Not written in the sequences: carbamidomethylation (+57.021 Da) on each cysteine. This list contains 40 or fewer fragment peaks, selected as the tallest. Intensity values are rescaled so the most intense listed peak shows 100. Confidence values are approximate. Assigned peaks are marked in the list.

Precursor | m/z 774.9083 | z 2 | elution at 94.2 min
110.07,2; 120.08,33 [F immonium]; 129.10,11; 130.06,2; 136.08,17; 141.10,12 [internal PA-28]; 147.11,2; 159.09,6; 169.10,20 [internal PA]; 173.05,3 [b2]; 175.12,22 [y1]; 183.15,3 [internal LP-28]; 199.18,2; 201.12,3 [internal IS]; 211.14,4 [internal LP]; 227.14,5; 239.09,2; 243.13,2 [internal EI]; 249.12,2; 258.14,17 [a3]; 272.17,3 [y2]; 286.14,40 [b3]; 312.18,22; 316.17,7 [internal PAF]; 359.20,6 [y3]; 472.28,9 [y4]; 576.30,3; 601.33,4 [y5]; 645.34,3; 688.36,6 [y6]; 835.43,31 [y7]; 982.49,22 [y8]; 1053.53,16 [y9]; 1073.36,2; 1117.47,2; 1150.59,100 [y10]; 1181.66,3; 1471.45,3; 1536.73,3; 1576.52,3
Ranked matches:
#1 DGLLPAFFSEISPR, 0.99
Theoretical neutral mass: 1547.7984 Da | Precursor mass error: +2.4 ppm | Explained intensity: 80% | Order taken from the database: D1-G2

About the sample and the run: The sample analysed here came from Arabidopsis thaliana. Recorded for this sample: strain: Col-0; material: roots; treatment: naphthyl acetic acid; dose: 5 µM; time: 3 days after treatment (17 days growth); medium: 0.3x Murashige and Skoog, 1% sucrose, liquid; extract: anti-GFP co-immunoprecipitation of crosslinked microsomes. Proteolytic enzyme: trypsin. Acquisition was done on Q Exactive.